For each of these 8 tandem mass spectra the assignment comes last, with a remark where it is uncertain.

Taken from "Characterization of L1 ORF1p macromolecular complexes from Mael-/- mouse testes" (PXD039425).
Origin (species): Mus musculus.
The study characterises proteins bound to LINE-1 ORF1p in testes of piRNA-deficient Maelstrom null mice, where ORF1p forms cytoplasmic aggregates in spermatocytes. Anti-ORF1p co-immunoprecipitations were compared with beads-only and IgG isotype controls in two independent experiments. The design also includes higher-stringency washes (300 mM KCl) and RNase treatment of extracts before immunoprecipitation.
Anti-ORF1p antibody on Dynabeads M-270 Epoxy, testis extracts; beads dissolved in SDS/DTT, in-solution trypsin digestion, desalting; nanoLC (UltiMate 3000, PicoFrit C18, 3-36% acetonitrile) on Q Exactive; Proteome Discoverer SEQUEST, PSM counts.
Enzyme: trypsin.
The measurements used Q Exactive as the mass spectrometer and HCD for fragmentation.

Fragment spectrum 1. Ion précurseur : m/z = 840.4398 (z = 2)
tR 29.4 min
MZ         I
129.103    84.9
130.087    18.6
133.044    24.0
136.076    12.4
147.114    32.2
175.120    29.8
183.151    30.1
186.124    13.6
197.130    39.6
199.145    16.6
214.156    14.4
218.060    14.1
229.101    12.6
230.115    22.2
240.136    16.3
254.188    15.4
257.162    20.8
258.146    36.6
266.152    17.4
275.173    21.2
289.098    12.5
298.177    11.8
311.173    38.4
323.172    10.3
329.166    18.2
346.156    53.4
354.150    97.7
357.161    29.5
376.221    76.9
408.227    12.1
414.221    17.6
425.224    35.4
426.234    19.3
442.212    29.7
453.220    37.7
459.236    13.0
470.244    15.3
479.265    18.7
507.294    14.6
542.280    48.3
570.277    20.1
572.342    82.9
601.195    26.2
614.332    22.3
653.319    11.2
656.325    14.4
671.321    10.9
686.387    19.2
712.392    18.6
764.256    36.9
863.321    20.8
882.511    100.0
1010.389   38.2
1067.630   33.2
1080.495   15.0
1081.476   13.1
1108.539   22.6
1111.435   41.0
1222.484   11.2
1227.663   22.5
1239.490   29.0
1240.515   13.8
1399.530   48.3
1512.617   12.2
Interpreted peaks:
147.11  y(1) +K
275.17  y(2) +Q
376.22  y(3) +T
572.34  y(5) +PV
686.39  y(6) +N
882.51  y(8) +PV
1067.63  y(10) +GK
1227.66  y(11) +C[+57.0215]
614.33  y(11)²⁺
712.39  y(13)²⁺ +PV
354.15  b(3) +C[+39.9949]LP
453.22  b(4) +V
1108.54  b(10)
129.10  y(1)-H2O
130.09  y(1)-NH3
257.16  y(2)-H2O
258.15  y(2)-NH3
229.10  a(2)
425.22  a(4)
298.18  int. PVT
311.17  int. PVN
346.16  int. C[+57.0215]GK
357.16  int. PVC[+57.0215]
408.23  int. PVNP
426.23  int. PVTQ
470.24  int. LPVC[+57.0215]
507.29  int. PVNPV
542.28  int. PVC[+57.0215]GK
133.04  immonium C(cam)
Best candidate: C[+39.9949]LPVC[+57.0215]GKPVNPVTQK (0.75)

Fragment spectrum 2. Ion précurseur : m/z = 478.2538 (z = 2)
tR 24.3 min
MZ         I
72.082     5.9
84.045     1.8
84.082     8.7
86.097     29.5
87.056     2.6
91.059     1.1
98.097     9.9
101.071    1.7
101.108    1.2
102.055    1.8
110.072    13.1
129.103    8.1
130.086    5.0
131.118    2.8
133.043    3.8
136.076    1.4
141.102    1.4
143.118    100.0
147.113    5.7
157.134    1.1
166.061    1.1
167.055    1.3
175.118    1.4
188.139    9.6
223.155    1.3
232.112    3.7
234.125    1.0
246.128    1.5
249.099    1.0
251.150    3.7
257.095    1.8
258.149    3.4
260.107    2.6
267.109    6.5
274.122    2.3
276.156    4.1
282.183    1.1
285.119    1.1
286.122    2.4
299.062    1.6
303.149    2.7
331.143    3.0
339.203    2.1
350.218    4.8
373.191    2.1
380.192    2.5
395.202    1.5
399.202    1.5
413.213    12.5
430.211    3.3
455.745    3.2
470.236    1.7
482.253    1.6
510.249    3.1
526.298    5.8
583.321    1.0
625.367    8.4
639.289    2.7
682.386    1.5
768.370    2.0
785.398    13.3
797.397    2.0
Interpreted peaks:
147.11  y(1) +K
276.16  y(2) +E
413.21  y(3) +H
526.30  y(4) +L
625.37  y(5) +V
785.40  y(6) +C[+57.0215]
331.14  b(2) +[+57.0215]-LC[+57.0215]
430.21  b(3) +V
129.10  y(1)-H2O
130.09  y(1)-NH3
395.20  y(3)-H2O
768.37  y(6)-NH3
143.12  a(1)
303.15  a(2)
223.16  int. LH-CO
232.11  int. C[+57.0215]V-CO
249.10  int. HE-H2O
251.15  int. LH
260.11  int. C[+57.0215]V
267.11  int. HE
350.22  int. VLH
373.19  int. C[+57.0215]VL
380.19  int. LHE
510.25  int. C[+57.0215]VLH
72.08  immonium V
84.05  immonium E-H2O
84.08  immonium K-NH3
86.10  immonium L/I
101.11  immonium K
102.06  immonium E
110.07  immonium H
133.04  immonium C(cam)
Best candidate: [+57.0215]-LC[+57.0215]VLHEK (0.90)
Modified residues: carbamidomethylation on the N-terminus and carbamidomethylation on C2; Theoretical neutral mass: 954.4957 Da

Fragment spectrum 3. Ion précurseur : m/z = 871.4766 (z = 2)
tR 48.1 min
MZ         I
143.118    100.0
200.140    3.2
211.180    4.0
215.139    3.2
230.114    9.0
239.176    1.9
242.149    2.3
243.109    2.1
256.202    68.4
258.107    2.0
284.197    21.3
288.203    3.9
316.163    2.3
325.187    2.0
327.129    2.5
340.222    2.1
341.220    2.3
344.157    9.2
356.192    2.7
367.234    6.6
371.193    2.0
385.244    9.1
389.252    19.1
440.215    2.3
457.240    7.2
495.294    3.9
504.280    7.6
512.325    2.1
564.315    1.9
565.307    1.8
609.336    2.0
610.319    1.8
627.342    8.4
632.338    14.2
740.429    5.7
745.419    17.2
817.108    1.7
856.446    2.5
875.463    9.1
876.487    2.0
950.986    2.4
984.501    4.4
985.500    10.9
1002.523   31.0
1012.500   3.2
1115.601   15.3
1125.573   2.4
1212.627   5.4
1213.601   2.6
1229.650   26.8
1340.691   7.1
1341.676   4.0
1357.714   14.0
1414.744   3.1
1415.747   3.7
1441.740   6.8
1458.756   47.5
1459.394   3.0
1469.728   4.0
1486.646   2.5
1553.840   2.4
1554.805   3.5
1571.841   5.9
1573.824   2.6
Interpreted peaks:
288.20  y(2) +IR
389.25  y(3) +T
504.28  y(4) +D
632.34  y(5) +Q
745.42  y(6) +I
1002.52  y(8) +QE
1115.60  y(9) +I
1229.65  y(10) +N
1357.71  y(11) +Q
1458.76  y(12) +T
1571.84  y(13) +L
284.20  b(2) +[+57.0215]-IL
385.24  b(3) +T
627.34  b(5) +QN
740.43  b(6) +I
856.45  y(7)-H2O
984.50  y(8)-H2O
985.50  y(8)-NH3
1212.63  y(10)-NH3
1340.69  y(11)-NH3
1441.74  y(12)-NH3
1553.84  y(13)-H2O
1554.81  y(13)-NH3
367.23  b(3)-H2O
495.29  b(4)-H2O
609.34  b(5)-H2O
610.32  b(5)-NH3
143.12  a(1)
256.20  a(2)
215.14  int. LT
230.11  int. TQ
242.15  int. IQ
243.11  int. QN
258.11  int. QE
344.16  int. TQN
356.19  int. QNI
371.19  int. IQE
457.24  int. LTQN
Best candidate: [+57.0215]-ILTQNIQEIQDTIR (0.75)

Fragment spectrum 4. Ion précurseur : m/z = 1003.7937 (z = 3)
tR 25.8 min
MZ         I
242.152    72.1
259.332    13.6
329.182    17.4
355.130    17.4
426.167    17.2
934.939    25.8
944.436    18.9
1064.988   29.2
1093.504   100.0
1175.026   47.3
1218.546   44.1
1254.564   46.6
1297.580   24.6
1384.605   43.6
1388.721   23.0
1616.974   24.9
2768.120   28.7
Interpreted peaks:
1064.99  y(22)²⁺
1093.50  y(23)²⁺ +G
1175.03  y(24)²⁺ +Y
1218.55  y(25)²⁺ +S
1297.58  y(27)²⁺ +SA
1384.61  y(29)²⁺ +SS
242.15  b(2) +LQ
329.18  b(3) +S
Best candidate: LQSSSASYGGGFGGGSC[+57.0215]QLGGGR[+14.0157]GVSTC[+57.0215]STR (0.35)

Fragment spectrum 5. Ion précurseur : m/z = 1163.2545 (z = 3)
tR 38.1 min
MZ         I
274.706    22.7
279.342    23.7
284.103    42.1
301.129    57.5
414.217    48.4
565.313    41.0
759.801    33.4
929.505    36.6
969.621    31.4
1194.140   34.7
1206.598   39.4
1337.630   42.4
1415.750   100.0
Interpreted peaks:
565.31  y(4)
929.51  y(7) +NHI
1415.75  y(11)
301.13  b(2) +WN
414.22  b(3) +L
284.10  b(2)-NH3
Best candidate: WNLLQQQGTSSISGTNNLEPLFENHINYLR with an M+1 precursor (0.20) or WNLLQQQGTSSISGTNN[+0.9840]LEPLFENHINYLR (0.15) or WNLLQQQGTSSISGTN[+0.9840]NLEPLFENHINYLR (0.15)
A deamidated peptide is hard to tell from a heavier isotope of the unmodified one.

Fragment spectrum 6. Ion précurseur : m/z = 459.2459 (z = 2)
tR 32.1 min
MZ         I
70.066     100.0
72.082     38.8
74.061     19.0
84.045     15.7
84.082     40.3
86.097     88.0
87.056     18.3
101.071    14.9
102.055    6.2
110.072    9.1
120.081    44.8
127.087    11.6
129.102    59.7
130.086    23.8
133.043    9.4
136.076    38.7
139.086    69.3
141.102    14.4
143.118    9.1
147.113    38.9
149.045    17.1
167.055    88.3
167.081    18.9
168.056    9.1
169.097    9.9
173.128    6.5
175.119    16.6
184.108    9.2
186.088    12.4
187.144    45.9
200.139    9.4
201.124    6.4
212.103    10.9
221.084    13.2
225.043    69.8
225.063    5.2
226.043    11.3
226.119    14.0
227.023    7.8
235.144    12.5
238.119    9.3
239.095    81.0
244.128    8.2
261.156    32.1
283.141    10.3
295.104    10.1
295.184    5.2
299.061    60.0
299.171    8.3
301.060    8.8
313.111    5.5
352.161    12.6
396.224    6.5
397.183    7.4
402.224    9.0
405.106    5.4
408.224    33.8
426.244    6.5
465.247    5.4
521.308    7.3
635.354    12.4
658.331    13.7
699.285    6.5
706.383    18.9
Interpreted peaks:
147.11  y(1) +K
261.16  y(2) +N
408.22  y(3) +F
521.31  y(4) +I
635.35  y(5) +N
706.38  y(6) +A
402.22  y(7)²⁺ +P
212.10  b(2) +[+57.0215]-GP
283.14  b(3) +A
397.18  b(4) +N
129.10  y(1)-H2O
130.09  y(1)-NH3
244.13  y(2)-NH3
87.06  a(1)
184.11  a(2)
299.17  int. ANI
396.22  int. PANI
70.07  immonium P
84.08  immonium K-NH3
86.10  immonium L/I
120.08  immonium F
Best candidate: [+57.0215]-GPANIFNK (0.90)
Modified residues: carbamidomethylation on the N-terminus; Theoretical neutral mass: 916.4767 Da

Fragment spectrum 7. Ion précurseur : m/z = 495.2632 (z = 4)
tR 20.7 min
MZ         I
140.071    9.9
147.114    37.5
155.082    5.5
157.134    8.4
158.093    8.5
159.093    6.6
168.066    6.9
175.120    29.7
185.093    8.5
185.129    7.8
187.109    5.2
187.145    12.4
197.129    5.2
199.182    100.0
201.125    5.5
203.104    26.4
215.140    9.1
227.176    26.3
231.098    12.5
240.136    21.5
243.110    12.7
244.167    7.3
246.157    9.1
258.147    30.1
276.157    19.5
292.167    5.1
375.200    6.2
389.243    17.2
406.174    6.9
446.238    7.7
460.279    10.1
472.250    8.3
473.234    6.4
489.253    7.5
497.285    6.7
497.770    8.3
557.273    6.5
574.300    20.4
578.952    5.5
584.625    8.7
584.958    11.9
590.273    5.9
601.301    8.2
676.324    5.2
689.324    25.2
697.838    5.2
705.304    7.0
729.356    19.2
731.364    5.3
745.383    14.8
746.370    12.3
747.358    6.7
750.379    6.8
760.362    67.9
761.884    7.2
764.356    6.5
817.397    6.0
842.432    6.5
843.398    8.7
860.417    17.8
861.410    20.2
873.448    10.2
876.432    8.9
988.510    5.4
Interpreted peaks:
147.11  y(1) +K
276.16  y(2) +E
389.24  y(3) +L
460.28  y(4) +A
745.38  y(7) +GNN
860.42  y(8) +N[+0.9840]
988.51  y(9) +K
876.43  y(15)²⁺
584.63  y(15)³⁺
227.18  b(2) +II
258.15  y(2)-H2O
817.40  y(14)-NH3²⁺
199.18  a(2)
406.17  int. NQY
584.96  y(15)³⁺+i
Best candidate: IITEKNQYKN[+0.9840]GNNALEK (0.50) or IITEKNQYKNGNN[+0.9840]ALEK (0.30) or IITEKNQYKNGN[+0.9840]NALEK (0.20)
The peaks do not settle the modification site.

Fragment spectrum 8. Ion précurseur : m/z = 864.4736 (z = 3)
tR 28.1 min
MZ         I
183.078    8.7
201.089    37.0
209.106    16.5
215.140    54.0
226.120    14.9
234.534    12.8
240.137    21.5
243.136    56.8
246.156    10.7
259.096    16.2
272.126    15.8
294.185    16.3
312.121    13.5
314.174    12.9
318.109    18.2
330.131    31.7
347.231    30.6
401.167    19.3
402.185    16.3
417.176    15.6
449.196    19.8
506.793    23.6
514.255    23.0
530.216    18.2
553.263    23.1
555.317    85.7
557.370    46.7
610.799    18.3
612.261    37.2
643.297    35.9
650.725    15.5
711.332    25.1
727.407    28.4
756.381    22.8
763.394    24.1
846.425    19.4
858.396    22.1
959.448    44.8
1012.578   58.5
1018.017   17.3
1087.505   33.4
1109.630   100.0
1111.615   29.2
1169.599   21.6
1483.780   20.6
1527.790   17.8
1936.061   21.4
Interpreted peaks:
347.23  y(3) +TVK
557.37  y(5) +PI
1012.58  y(10)
506.79  y(10)²⁺
1109.63  y(11) +P
555.32  y(11)²⁺
243.14  b(2) +IE
314.17  b(3) +A
643.30  b(6) +EEA
756.38  b(7) +I
1169.60  b(11)
1018.02  b(20)²⁺
215.14  a(2)
183.08  int. EA-H2O
201.09  int. EA
226.12  int. PGA
259.10  int. EE
312.12  int. EAE-H2O
330.13  int. EAE
401.17  int. AEEA
553.26  int. PPGATE
Best candidate: IEAEEAIKGLN[+0.9840]GQKPPGATEPITVK (0.90)
Modified residues: deamidation on N11; Theoretical neutral mass: 2590.3854 Da